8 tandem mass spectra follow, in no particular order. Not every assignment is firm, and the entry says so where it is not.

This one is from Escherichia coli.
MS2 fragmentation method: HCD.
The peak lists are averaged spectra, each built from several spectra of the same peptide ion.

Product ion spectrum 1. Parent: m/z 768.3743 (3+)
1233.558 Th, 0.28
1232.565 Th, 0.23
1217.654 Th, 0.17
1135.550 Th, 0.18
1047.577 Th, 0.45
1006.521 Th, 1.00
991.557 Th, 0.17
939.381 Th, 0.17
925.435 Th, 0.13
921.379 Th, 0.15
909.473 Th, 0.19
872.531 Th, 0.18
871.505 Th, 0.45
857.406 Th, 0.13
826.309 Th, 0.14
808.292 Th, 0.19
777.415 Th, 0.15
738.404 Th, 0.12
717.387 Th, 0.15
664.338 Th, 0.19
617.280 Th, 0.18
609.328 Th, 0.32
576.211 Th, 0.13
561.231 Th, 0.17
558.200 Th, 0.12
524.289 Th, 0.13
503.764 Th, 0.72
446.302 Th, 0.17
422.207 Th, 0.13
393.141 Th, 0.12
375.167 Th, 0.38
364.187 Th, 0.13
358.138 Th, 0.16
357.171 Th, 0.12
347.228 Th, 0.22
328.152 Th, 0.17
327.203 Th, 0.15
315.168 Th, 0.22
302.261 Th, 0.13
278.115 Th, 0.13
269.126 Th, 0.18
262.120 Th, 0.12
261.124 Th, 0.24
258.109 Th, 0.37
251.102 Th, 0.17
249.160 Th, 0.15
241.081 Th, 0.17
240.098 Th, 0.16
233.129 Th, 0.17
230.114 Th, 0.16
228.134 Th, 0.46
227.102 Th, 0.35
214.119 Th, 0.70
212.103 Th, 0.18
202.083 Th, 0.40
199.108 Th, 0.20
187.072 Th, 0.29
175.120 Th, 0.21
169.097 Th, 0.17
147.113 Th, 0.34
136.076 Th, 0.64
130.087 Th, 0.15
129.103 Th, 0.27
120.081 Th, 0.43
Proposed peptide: SNIYIVAEIGC(cam)NHN(deam)GSVDIAR (uncertain, 50%) or SNIYIVAEIGC(cam)N(deam)HNGSVDIAR (outside chance, 10%) or something unlisted (uncertain, 40%)
Localization is not certain.
Explained peaks (top candidate): imm(Y) = 136.076, y1 = 175.120, b2 = 202.083, b3 = 315.168, y7 = 717.387, b16-17^2 = 857.406

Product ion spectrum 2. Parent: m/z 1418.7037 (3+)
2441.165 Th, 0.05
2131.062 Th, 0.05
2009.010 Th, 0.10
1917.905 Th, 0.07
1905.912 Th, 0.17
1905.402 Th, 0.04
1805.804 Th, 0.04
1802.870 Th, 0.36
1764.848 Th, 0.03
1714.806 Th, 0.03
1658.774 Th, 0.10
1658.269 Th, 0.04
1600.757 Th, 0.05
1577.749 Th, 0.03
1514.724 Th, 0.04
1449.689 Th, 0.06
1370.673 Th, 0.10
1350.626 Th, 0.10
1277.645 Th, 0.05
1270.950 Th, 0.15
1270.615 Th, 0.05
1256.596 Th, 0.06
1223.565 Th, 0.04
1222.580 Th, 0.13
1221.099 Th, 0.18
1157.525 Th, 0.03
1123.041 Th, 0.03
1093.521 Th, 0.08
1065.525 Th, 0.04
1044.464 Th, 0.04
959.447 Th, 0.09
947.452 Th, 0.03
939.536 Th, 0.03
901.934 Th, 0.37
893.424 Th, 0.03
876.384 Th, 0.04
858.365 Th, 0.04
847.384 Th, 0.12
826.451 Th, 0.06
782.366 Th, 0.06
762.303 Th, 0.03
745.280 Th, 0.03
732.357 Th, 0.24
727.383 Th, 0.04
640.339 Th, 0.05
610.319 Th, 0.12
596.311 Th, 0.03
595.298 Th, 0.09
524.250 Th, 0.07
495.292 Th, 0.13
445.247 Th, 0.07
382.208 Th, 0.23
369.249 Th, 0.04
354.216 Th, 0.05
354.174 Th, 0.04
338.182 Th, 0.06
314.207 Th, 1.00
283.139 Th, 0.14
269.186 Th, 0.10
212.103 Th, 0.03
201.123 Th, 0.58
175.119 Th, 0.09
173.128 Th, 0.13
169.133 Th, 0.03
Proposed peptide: SLLMPGGAVIN(deam)GDFNNVLPVDLVDPQQVQEFVDHAWYR (probable, 95%)
Explained peaks: a2 = 173.128, y1 = 175.119, b2 = 201.123, internal PGG = 212.103, internal PGGA = 283.139, b3 = 314.207, y2 = 338.182, internal PQQ = 354.174, internal PGGAV = 382.208, b4 = 445.247, internal PGGAVI = 495.292, y4 = 595.298, y4 isotope = 596.311, b8 = 727.383, y5 = 732.357, b9 = 826.451, y6 = 847.384, y14-17^2 = 893.424, y14^2 = 901.934, b10 = 939.536, y15^2 = 959.447, y17^2 = 1065.525, y8 = 1093.521, y18^2 = 1123.041, y20^2 = 1221.099, y9 = 1222.580, y9 isotope = 1223.565, y21^2 = 1277.645, y10 = 1350.626, y11 = 1449.689, y12 = 1577.749, y27^2 = 1600.757, y28^2 = 1658.269, y28^2 isotope = 1658.774, y29^2 = 1714.806, y14 = 1802.870, y15 = 1917.905, y20 = 2441.165

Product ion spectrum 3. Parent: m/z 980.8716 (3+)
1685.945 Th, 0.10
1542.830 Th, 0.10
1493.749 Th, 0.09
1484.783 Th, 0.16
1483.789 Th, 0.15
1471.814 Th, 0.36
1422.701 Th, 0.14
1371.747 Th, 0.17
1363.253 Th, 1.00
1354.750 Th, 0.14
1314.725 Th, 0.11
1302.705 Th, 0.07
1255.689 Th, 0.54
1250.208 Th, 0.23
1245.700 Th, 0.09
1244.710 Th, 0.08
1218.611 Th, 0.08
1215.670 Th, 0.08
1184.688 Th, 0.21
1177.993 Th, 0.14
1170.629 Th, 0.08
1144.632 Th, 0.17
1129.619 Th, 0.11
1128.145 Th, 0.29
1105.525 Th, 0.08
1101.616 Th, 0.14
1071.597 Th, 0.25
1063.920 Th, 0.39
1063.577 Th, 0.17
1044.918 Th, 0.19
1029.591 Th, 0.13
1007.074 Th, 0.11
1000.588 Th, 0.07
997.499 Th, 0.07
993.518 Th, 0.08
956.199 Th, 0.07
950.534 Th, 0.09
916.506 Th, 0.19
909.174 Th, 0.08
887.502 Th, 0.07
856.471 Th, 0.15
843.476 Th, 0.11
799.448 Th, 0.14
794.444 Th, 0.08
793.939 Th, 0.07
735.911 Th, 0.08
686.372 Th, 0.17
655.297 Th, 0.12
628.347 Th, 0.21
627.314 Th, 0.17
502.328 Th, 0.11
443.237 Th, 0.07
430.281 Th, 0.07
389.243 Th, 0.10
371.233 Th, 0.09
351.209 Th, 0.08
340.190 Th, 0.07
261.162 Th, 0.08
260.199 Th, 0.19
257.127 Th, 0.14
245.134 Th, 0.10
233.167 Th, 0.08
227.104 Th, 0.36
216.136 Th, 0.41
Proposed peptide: SKPEMLIELFRIEVPEIGEEVIEIK (secure, 99%)
Explained peaks: b2 = 216.136, internal PE = 227.104, internal LF-28 = 233.167, internal ML = 245.134, y2 = 260.199, internal LF = 261.162, internal PEI = 340.190, y3-18 = 371.233, y3 = 389.243, y4 = 502.328, y11^2 = 628.347, internal PEIGEE = 655.297, b13^2 = 793.939, b13^2 isotope = 794.444, b7 = 799.448, b14^2 = 843.476, y23^3 = 909.174, y8 = 916.506, y16^2 = 950.534, y17^2 = 1007.074, y9 = 1029.591, y18^2 = 1071.597, y19^2 = 1128.145, b20^2 = 1170.629, y20^2 = 1184.688, y21^2 = 1250.208, y11 = 1255.689, y22^2 = 1314.725, y12 = 1354.750, y23^2 = 1363.253, y13 = 1483.789, y13 isotope = 1484.783, b14 = 1685.945

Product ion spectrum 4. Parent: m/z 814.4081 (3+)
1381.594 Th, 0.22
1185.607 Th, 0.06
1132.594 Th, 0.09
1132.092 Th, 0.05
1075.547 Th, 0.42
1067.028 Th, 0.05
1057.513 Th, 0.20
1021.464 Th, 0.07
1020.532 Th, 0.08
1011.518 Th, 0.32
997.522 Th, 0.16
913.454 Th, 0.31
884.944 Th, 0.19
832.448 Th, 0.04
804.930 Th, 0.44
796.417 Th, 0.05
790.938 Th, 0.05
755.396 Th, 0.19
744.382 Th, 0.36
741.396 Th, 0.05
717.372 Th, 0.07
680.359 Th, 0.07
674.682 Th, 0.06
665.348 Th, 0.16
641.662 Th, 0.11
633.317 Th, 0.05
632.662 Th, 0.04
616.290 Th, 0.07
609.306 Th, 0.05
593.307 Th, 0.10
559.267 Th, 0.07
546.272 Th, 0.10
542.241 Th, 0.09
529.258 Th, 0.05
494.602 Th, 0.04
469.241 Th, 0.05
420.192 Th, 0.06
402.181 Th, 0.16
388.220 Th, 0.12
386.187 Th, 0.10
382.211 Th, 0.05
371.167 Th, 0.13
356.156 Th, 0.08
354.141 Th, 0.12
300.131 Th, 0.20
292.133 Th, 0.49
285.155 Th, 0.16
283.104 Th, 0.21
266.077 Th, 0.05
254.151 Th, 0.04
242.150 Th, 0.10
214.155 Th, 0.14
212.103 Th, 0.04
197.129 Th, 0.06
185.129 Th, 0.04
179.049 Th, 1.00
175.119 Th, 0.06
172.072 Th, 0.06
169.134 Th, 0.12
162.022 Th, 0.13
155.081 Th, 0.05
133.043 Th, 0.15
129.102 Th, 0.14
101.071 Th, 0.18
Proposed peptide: RMEAAGKPTDKPNLVC(cam)GPVQIC(cam) (secure, 99%)
Explained peaks: imm(Q) = 101.071, imm(C(cam)) = 133.043, internal GP = 155.081, internal PV-28 = 169.134, y1 = 179.049, internal PV = 197.129, internal PN = 212.103, internal QI-28 = 214.155, internal QI = 242.150, internal GPV = 254.151, y2 = 292.133, b6-17^2 = 300.131, internal GPVQ = 382.211, y3-18 = 402.181, y3 = 420.192, b10^2 = 529.258, b5-17 = 542.241, b5 = 559.267, b11^2 = 593.307, b6 = 616.290, b12-17^2 = 633.317, b7 = 744.382, b14^2 = 755.396, b15-17^2 = 796.417, b15^2 = 804.930, b16^2 = 884.944, b17^2 = 913.454, b19^2 = 1011.518, b10 = 1057.513, b20-17^2 = 1067.028, b20^2 = 1075.547, b21^2 = 1132.092, b21^2 isotope = 1132.594, b11 = 1185.607

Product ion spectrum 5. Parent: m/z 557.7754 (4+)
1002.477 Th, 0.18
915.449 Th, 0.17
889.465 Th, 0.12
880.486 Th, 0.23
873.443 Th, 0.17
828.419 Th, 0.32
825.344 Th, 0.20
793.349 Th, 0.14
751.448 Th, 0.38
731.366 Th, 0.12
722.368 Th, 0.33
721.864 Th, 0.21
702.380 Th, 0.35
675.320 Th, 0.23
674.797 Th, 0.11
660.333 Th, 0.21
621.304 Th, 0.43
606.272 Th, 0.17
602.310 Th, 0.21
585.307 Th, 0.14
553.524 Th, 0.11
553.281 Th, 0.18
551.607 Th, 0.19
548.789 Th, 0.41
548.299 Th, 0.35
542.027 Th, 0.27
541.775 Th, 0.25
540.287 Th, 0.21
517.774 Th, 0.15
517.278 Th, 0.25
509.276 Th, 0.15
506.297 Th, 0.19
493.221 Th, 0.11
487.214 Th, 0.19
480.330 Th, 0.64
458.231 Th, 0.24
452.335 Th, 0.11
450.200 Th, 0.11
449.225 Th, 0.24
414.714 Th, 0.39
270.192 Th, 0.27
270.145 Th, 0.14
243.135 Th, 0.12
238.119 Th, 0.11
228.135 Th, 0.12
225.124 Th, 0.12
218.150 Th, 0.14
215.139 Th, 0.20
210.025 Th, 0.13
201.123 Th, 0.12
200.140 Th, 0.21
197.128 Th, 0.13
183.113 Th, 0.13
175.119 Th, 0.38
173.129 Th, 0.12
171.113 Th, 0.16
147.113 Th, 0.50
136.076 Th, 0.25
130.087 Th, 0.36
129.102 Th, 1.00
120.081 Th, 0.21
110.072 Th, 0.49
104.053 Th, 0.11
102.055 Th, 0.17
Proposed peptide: RIPIVGDEHADM(ox)EKGTGC(cam)VK (probable, 90%)
Explained peaks: imm(E) = 102.055, imm(M) = 104.053, imm(H) = 110.072, y1-18 = 129.102, y1-17 = 130.087, y1 = 147.113, b3-18^2 = 175.119, b2 = 270.192, y12^3 = 450.200, a4 = 452.335, b4 = 480.330, y13^3 = 493.221, b9^2 = 509.276, precursor-64^4 = 541.775, precursor-64^4 isotope = 542.027, precursor-18^4 = 553.281, precursor-17^4 = 553.524, b11^2 = 602.310, y11^2 = 606.272, y6 = 621.304, y12^2 = 674.797, b7 = 751.448, y15-64^2 = 793.349, y15^2 = 825.344, b8 = 880.486

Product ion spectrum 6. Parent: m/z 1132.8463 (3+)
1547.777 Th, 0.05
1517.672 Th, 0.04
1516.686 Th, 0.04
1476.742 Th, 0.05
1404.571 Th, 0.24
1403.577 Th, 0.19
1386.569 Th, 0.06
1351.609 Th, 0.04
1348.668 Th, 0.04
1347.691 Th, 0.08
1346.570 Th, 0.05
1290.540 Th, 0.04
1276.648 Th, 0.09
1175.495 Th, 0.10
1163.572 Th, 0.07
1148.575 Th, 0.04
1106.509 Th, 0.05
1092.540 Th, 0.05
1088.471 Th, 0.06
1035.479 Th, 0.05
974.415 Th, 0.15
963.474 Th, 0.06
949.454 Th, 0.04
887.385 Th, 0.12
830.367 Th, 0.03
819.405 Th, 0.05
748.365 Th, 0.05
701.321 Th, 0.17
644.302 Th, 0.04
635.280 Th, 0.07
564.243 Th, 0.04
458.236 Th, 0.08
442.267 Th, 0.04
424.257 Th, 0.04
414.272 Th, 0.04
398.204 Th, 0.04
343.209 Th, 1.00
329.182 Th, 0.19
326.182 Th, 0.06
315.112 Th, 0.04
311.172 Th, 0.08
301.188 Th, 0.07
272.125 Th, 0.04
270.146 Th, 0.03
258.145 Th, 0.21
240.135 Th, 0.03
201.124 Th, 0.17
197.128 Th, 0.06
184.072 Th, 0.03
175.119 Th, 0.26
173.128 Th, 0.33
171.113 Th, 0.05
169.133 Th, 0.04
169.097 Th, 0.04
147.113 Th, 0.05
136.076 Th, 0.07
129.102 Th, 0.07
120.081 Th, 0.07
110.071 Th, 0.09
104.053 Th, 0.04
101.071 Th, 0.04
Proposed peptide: SIGALSPEAHEALAEAMN(deam)SIGGNSNSGEGGEDPAR (favoured, 75%) or SIGALSPEAHEALAEAMNSIGGN(deam)SNSGEGGEDPAR (outside chance, 25%)
Localization is not certain.
Explained peaks (top candidate): imm(M) = 104.053, imm(H) = 110.071, internal PA = 169.097, internal IG = 171.113, a2 = 173.128, y1 = 175.119, b2 = 201.124, b3-18 = 240.135, b3 = 258.145, internal AEA = 272.125, a4 = 301.188, b4-18 = 311.172, y3-17 = 326.182, b4 = 329.182, y3 = 343.209, a5 = 414.272, b5-18 = 424.257, b5 = 442.267, y4 = 458.236, internal PEAHE = 564.243, internal PEAHEA = 635.280, y6 = 644.302, y7 = 701.321, y8 = 830.367, y9 = 887.385, y10 = 974.415, y11 = 1088.471, b11 = 1092.540, b12 = 1163.572, y12 = 1175.495, b13 = 1276.648, y14 = 1346.570, b14 = 1347.691, y15-17 = 1386.569, y15 = 1403.577, y15 isotope = 1404.571, b15 = 1476.742, b16 = 1547.777

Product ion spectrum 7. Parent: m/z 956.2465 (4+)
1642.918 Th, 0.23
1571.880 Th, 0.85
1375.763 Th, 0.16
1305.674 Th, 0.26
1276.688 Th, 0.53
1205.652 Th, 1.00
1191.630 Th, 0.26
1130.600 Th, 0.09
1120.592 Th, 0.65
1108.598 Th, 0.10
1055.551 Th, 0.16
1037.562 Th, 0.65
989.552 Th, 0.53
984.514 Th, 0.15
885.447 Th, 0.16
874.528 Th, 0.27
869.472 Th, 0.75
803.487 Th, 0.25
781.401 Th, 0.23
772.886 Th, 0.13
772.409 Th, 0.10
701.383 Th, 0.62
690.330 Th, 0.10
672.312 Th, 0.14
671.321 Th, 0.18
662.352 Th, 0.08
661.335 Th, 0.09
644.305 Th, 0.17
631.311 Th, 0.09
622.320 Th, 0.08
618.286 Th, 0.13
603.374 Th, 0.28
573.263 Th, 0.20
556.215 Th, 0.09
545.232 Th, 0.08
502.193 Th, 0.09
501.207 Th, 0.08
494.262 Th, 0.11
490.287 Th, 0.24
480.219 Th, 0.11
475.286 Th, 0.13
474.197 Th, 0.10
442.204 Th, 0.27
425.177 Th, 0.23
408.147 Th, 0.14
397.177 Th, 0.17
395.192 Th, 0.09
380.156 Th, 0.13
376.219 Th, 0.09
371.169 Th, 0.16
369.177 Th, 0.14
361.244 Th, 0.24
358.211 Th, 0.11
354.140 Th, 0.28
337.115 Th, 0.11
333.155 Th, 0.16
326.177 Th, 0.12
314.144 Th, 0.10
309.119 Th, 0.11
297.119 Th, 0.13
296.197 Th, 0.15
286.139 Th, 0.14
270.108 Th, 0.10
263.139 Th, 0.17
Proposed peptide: RPDNGM(ox)LSLGVSYRFGQGEVAPVVAPAPAPAPEVQTK (probable, 90%)
Explained peaks: internal GEV = 286.139, internal PVV = 296.197, internal FGQ = 333.155, y3-18 = 358.211, y3 = 376.219, internal PAPE = 395.192, y4 = 475.286, internal PAPEV = 494.262, internal PAPEVQ = 622.320, y6 = 701.383, b14-18^2 = 772.886, y8 = 869.472, y10 = 1037.562, y11 = 1108.598, y23^2 = 1130.600, y12 = 1205.652, y13 = 1276.688, y14 = 1375.763, y16 = 1571.880, y17 = 1642.918

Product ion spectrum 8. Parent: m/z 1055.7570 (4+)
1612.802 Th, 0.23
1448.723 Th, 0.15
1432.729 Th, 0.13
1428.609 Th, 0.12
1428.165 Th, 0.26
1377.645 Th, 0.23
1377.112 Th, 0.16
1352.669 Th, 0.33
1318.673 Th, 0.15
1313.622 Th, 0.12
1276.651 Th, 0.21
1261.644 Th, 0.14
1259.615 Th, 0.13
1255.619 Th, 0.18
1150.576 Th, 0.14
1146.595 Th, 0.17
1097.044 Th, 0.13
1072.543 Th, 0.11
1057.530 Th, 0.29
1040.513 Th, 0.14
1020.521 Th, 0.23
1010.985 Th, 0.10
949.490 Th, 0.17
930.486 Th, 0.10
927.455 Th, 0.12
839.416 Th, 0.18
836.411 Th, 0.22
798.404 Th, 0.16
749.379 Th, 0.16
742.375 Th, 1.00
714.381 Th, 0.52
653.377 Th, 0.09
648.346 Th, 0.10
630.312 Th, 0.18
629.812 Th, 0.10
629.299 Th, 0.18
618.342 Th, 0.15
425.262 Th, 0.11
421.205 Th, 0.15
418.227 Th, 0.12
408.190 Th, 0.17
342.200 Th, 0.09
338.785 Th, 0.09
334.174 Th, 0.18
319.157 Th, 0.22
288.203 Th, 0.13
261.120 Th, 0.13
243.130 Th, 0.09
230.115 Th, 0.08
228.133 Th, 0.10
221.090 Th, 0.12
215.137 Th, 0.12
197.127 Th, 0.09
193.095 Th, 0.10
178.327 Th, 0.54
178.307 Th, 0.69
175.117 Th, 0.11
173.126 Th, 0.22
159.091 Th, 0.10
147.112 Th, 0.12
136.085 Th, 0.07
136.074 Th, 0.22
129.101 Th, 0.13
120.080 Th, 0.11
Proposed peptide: RGETGQLPPPIQN(deam)MDQFWSPSEQYGVQQALSMSLVGDK (probable, 90%)
Explained peaks: imm(F) = 120.080, y1-18 = 129.101, imm(Y) = 136.074, y1 = 147.112, imm(W) = 159.091, y3 = 319.157, y4 = 418.227, y6 = 618.342, b6 = 629.299, y12-18^2 = 629.812, y12-17^2 = 630.312, a7 = 714.381, b7 = 742.375, y7 = 749.379, y15^2 = 798.404, y8 = 836.411, b8 = 839.416, y9 = 949.490, y10 = 1020.521, b11 = 1146.595, y12-17 = 1259.615, y12 = 1276.651, y14 = 1432.729